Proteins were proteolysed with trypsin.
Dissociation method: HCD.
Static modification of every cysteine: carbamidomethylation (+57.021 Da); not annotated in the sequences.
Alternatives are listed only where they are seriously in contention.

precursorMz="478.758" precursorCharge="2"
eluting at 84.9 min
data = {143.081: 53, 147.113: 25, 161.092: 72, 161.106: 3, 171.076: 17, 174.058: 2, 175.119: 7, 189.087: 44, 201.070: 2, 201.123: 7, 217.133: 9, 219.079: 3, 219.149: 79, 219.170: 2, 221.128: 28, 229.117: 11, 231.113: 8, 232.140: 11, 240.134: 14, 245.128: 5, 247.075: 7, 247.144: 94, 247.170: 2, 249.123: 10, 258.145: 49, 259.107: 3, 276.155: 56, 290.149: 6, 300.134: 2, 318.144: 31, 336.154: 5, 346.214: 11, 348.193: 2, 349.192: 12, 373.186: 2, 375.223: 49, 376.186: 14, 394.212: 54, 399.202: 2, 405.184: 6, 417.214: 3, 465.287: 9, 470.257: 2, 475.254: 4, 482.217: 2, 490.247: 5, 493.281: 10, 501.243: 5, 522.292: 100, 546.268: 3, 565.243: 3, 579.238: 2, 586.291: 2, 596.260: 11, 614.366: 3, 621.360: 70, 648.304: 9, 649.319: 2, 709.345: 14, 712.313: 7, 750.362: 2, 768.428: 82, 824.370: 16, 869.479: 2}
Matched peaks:
147.113  y1 +K
276.155  y2 +E
375.223  y3 +V
522.292  y4 +F
621.360  y5 +V
768.428  y6 +F
869.479  y7 +T
189.087  b2 +ST
336.154  b3 +F
258.145  y2-H2O
171.076  b2-H2O
318.144  b3-H2O
417.214  b4-H2O
161.092  a2
201.123  int VE-CO
219.149  int FV-CO
221.128  int TF-CO
229.117  int VE
231.113  int TF-H2O
247.144  int FV
249.123  int TF
346.214  int VFV
348.193  int TFV
376.186  int FVE
394.212  int FVF
475.254  int VFVE
493.281  int FVFV
Proposed peptide: STFVFVEK
Confidence: 99%
PTMs: none
Formula: C46H69N9O13
Calculated monoisotopic mass: 955.5015 Da
Bonds covered: 7 of 7
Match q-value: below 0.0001
Observed mass: 955.501 Da
Residues whose order the peaks leave open: none